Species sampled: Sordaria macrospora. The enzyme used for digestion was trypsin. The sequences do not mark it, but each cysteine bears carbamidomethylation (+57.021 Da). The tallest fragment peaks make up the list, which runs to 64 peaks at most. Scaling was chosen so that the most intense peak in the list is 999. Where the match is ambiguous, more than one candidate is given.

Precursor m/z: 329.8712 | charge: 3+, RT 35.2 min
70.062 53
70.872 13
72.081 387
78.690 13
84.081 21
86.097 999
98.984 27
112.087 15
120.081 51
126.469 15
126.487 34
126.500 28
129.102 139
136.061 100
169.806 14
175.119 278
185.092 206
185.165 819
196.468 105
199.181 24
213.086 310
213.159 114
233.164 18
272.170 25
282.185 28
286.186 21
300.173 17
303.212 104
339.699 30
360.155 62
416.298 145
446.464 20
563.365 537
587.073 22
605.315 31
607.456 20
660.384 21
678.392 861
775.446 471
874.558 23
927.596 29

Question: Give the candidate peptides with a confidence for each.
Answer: {"LVPDFIKR": 0.99}

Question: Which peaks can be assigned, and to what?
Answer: V immonium = 72.08; K-NH3 immonium = 84.08; L/I immonium = 86.10; R-NH3 immonium = 112.09; F immonium = 120.08; y1 = 175.12; int(PD-CO) = 185.09; a2 = 185.17; int(PD) = 213.09; b2 = 213.16; y4(2+) = 282.19; y2-NH3 = 286.19; y2 = 303.21; y5(2+) = 339.70; int(PDF) = 360.16; y3 = 416.30; y4 = 563.37; y5-H2O = 660.38; y5 = 678.39; y6 = 775.45

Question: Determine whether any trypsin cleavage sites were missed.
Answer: 1, namely after K7.

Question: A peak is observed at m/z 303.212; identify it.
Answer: It is y2 at m/z 303.212: the last 2 residues (KR), charge 1+.

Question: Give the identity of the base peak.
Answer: It is L/I immonium at m/z 86.097: the immonium ion of leucine or isoleucine.